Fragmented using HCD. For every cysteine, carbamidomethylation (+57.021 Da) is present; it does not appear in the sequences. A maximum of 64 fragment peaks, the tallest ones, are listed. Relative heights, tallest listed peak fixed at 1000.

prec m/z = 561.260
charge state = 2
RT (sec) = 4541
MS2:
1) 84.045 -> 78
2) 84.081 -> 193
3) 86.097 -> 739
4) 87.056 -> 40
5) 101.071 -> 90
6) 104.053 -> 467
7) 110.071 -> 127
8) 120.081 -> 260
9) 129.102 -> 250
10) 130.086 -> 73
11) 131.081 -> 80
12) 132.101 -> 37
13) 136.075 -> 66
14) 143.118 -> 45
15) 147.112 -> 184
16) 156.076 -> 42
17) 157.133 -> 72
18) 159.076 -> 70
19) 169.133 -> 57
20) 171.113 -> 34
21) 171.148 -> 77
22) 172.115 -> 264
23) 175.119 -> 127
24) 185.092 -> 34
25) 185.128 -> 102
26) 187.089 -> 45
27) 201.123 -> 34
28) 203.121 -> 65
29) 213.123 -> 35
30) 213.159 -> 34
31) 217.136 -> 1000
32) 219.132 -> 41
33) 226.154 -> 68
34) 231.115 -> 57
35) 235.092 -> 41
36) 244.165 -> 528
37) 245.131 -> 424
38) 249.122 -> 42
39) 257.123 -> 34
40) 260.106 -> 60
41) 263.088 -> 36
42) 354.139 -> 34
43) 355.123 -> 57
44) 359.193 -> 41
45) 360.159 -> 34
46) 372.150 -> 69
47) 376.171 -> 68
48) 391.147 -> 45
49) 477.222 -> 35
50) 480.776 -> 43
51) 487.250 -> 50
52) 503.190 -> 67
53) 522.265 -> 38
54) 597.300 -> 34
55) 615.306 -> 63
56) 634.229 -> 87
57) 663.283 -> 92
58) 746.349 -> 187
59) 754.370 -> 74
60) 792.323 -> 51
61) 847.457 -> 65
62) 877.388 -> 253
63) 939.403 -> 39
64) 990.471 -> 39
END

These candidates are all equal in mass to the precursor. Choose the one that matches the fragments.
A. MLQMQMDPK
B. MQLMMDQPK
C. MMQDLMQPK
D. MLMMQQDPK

Answer: D
Matched b and y ions stand at 6 for A, 5 for B, 5 for C and 10 for D.

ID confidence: firm
Explained peaks: 147.112 y1, 244.165 y2, 359.193 y3, 487.250 y4, 615.306 y5, 746.349 y6, 877.388 y7, 990.471 y8, 245.131 b2, 376.171 b3, 129.102 y1-H2O, 130.086 y1-NH3, 226.154 y2-H2O, 597.300 y5-H2O, 217.136 a2, 235.092 internal MM-CO, 257.123 internal QQ, 260.106 internal MQ, 263.088 internal MM, 372.150 internal QQD, 391.147 internal MMQ, 503.190 internal MQQD, 84.045 immonium Q-NH3, 84.081 immonium K-NH3, 86.097 immonium L/I, 101.071 immonium Q, 104.053 immonium M